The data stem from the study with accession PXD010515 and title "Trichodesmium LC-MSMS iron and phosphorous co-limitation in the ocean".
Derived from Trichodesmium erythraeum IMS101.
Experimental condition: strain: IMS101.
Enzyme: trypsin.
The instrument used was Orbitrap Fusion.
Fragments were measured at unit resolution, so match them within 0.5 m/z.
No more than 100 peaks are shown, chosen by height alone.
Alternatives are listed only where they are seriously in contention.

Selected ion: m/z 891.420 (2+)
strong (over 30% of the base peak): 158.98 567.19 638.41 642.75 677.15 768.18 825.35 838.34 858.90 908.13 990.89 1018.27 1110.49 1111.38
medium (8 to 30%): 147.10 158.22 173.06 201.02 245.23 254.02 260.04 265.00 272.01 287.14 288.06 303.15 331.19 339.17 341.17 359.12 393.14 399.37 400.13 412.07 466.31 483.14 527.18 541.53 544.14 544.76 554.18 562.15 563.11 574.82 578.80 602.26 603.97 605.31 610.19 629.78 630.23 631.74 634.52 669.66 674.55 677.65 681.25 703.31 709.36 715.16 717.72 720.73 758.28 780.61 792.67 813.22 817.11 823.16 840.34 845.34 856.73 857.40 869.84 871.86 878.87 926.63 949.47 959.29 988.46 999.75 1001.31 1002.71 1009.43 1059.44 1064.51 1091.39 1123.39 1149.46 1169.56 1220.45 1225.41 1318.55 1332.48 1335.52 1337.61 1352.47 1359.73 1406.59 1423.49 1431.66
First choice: SAEAANQGSQEAATYGVK
How sure: 99%
Calculated monoisotopic mass: 1780.8228 Da; Intensity explained: 28%; Backbone bonds with an ion: 13 of 17; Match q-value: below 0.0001; Protein match: Dihydropteridine reductase (Tery_0696, Q118E3); Order not shown by the fragments: S1-A2, G8-Q10, G16-V17
Peak labels: 147.10: y1, 158.98: b2, 260.04: a3, 288.06: b3, 303.15: y3, 331.19: a4, 341.17: b4-H2O, 359.12: b4, 412.07: b5-H2O, 466.31: y4, 527.18: b6-NH3, 544.14: b6, 567.19: y5, 638.41: y6, 677.15: y13^2, 709.36: y7, 838.34: y8, 949.47: y9-NH3, 1110.49: y11, 1352.47: y13, 1406.59: y14-NH3